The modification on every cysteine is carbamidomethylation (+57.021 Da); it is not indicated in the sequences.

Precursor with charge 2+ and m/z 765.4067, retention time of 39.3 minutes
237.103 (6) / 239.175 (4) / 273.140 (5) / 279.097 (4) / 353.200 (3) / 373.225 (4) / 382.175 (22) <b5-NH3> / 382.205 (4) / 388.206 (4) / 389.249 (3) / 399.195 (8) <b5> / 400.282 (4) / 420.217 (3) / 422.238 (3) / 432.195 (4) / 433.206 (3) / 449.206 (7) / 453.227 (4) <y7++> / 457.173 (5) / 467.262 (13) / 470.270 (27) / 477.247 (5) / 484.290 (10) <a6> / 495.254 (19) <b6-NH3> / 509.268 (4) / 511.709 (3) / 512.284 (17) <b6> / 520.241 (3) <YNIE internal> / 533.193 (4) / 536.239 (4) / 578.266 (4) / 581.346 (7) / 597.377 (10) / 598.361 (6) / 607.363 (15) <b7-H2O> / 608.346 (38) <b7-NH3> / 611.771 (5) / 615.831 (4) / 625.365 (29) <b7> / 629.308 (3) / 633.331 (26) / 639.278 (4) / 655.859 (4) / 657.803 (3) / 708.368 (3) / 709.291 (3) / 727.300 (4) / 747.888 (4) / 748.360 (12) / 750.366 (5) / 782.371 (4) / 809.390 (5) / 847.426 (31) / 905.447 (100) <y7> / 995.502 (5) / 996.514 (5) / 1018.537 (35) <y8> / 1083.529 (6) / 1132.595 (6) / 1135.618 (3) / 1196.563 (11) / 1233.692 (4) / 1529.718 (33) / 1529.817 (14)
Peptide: GNGAVLLPYNIENR (60%)
Likely co-fragmented peptide: LGYDSFVDYPTPR/2 at m/z 765.37, with 449.206: b4; 470.270: y4; 633.331: y5; 748.360: y6; 782.371: b7; 847.426: y7; 1196.563: y10

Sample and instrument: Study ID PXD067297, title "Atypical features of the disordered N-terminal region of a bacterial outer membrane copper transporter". The sample under study is from Caulobacter vibrioides NA1000. Experimental condition: strain: NA1000; medium: PYE. Digested with trypsin. Instrument of acquisition: timsTOF Pro.